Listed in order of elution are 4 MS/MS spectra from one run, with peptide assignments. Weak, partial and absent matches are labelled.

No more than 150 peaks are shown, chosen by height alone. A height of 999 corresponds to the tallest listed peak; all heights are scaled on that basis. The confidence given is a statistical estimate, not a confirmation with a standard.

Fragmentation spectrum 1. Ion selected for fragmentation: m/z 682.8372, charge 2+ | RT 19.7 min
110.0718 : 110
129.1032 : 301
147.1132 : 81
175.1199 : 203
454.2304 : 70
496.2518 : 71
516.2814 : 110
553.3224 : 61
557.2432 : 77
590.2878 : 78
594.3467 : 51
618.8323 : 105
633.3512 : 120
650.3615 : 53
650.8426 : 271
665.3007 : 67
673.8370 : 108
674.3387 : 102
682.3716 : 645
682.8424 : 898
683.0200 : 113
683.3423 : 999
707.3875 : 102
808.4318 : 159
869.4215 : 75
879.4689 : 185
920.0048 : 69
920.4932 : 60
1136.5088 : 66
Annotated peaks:
y1	175.1199
b5	557.2432
parent-H2O++	673.8370
parent-H2O++ isotope	674.3387
parent++	682.8424
parent++ isotope	683.3423
y6	707.3875
y7	808.4318
y8	879.4689
First choice: [Gln->pyro-Glu]-QMDKATAQGYLR
Est. probability: 90%
Modified residues: cyclisation to pyroglutamate on the N-terminus | Measured neutral mass: 1363.660 Da

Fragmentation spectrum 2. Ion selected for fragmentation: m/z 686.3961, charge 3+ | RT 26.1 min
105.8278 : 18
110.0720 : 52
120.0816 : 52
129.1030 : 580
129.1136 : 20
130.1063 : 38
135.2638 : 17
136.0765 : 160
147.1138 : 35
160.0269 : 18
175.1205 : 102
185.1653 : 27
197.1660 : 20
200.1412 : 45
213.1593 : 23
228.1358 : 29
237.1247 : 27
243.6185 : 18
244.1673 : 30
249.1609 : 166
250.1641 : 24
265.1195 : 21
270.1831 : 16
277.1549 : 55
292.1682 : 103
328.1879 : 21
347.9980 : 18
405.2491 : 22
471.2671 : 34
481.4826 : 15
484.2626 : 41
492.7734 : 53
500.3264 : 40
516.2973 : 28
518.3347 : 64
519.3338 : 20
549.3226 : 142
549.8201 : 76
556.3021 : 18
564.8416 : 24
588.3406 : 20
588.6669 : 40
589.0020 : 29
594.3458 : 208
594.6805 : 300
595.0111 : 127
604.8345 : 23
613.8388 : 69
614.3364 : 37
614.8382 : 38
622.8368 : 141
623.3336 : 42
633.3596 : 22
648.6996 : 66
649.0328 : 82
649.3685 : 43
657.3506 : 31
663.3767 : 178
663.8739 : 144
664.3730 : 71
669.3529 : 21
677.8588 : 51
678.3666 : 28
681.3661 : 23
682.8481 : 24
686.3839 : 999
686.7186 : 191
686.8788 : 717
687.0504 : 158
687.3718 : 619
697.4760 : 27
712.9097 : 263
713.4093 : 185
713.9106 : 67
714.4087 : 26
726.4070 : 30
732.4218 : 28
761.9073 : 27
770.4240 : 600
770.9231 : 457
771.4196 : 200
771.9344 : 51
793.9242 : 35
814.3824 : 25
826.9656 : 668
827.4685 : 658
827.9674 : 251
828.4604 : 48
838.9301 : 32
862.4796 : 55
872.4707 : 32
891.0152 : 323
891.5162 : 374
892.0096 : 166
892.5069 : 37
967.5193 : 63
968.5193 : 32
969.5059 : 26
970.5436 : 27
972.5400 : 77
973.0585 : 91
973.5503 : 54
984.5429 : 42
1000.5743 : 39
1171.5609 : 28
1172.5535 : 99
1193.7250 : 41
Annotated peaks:
immonium R	129.1136
immonium Y	136.0765
y1	175.1205
a2	249.1609
a2 isotope	250.1641
b2	277.1549
internal YK	292.1682
y5-NH3++	328.1879
b3	405.2491
y8-NH3++	484.2626
y8++	492.7734
b4-H2O	500.3264
y4	516.2973
b4	518.3347
b4 isotope	519.3338
y9++	549.3226
y9++ isotope	549.8201
y15+++	594.3458
y15+++ isotope	594.6805
y15+++ 2nd isotope	595.0111
y10-H2O++	604.8345
y10++	613.8388
y10++ isotope	614.3364
y10++ 2nd isotope	614.8382
b5	633.3596
y16+++	648.6996
y16+++ isotope	649.0328
y16+++ 2nd isotope	649.3685
y11++	663.3767
y11++ isotope	663.8739
y11++ 2nd isotope	664.3730
y12++	712.9097
y12++ isotope	713.4093
y12++ 2nd isotope	713.9106
y12++ 3rd isotope	714.4087
b6	732.4218
y13-NH3++	761.9073
y13++	770.4240
y13++ isotope	770.9231
y13++ 2nd isotope	771.4196
y14++	826.9656
y14++ isotope	827.4685
y14++ 2nd isotope	827.9674
y15++	891.0152
y15++ isotope	891.5162
y8-NH3	967.5193
y8-NH3 isotope	968.5193
y16++	972.5400
y8	984.5429
First choice: IYKLDVVEIPTNRPMIR
Est. probability: 99%
Modified residues: none | Measured neutral mass: 2056.166 Da

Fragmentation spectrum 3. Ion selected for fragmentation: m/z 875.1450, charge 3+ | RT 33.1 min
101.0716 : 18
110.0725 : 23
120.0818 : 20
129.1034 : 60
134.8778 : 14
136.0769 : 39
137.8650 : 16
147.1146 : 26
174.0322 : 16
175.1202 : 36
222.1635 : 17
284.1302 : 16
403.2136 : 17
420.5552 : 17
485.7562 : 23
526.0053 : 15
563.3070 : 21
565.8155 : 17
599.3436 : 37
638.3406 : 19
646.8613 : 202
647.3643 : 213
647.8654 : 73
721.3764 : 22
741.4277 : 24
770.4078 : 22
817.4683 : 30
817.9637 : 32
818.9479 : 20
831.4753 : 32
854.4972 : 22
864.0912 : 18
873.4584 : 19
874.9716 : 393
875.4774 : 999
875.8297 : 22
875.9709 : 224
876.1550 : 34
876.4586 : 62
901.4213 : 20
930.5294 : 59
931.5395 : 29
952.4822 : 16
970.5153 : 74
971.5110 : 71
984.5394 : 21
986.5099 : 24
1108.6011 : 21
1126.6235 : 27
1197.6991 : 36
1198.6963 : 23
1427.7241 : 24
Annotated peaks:
immonium Q	101.0716
y1-H2O	129.1034
y1	147.1146
b12++	599.3436
b13-H2O++	647.3643
b13-H2O++ isotope	647.8654
b7	741.4277
y8	831.4753
b8	854.4972
y9	930.5294
y9 isotope	931.5395
b19-NH3++	952.4822
y12	1197.6991
y12 isotope	1198.6963
First choice: LSRVDGIIAQGSNDPAVVQAIDSAVK
Est. probability: 60%
Measured neutral mass: 2622.413 Da

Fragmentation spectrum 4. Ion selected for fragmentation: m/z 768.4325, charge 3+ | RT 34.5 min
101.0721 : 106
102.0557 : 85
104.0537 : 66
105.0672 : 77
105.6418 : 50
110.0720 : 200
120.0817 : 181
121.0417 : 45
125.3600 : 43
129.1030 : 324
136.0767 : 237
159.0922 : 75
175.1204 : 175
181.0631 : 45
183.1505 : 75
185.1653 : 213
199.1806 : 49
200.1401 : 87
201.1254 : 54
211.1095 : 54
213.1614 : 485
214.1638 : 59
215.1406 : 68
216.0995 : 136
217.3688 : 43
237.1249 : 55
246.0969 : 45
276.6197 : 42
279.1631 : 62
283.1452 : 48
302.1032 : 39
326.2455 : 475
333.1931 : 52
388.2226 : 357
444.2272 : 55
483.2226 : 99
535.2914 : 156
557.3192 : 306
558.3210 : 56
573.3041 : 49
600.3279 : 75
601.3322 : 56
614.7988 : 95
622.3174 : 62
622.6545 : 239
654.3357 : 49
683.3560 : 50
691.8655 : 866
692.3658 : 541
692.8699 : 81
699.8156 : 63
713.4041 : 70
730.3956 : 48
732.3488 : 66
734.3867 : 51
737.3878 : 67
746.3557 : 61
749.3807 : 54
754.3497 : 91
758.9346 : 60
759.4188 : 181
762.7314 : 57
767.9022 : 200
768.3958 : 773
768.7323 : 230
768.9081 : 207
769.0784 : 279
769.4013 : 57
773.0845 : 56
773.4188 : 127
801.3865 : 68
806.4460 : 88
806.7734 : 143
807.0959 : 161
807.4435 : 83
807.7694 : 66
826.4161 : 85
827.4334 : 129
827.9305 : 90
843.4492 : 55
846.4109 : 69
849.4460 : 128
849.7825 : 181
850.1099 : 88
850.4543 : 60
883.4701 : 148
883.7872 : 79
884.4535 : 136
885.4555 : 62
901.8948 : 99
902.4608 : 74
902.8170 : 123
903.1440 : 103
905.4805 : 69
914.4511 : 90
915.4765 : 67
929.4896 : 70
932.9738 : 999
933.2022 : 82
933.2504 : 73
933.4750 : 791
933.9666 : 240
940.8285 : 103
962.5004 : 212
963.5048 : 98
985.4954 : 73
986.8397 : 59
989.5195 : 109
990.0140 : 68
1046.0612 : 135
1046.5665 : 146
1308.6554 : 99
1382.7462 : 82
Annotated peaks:
immonium Q	101.0721
immonium E	102.0557
immonium F	120.0817
y1	175.1204
a2	185.1653
b2	213.1614
b2 isotope	214.1638
y4++	279.1631
b3	326.2455
internal PNGVD	483.2226
y4	557.3192
y4 isotope	558.3210
y5-H2O	654.3357
y12-NH3++	683.3560
y12++	691.8655
y12++ isotope	692.3658
y12++ 2nd isotope	692.8699
y13++	749.3807
y7	826.4161
y15++	827.4334
y15++ isotope	827.9305
y16++	884.4535
y17++	932.9738
y17++ isotope	933.4750
y18++	989.5195
y18++ isotope	990.0140
y19++	1046.0612
y19++ isotope	1046.5665
First choice: LVLLPNGVDPALFQPGDPERR
Est. probability: 90%
Modified residues: none | Measured neutral mass: 2302.276 Da
Another precursor seems to contribute: SQEEAKQIAQDLGQELFPSGK, charge 3, m/z 768.39; its peaks: b2 216.0995, y4 388.2226, y5 535.2914, y8 905.4805, y9 962.5004, b9 985.4954

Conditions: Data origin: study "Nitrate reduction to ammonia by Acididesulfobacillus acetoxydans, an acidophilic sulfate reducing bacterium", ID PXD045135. Organism(s): Acididesulfobacillus acetoxydans. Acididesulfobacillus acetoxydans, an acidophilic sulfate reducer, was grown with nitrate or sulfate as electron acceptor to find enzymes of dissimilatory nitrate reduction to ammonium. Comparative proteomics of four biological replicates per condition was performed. Sample conditions: strain: DSM 29876; material: cells; medium: anoxic basal medium with glycerol and yeast extract; time: mid-exponential phase; treatment: nitrate as electron acceptor (20 mM nitrate). The enzyme used for digestion was trypsin. MS instrument: Orbitrap Exploris 480 | fragmentation: HCD.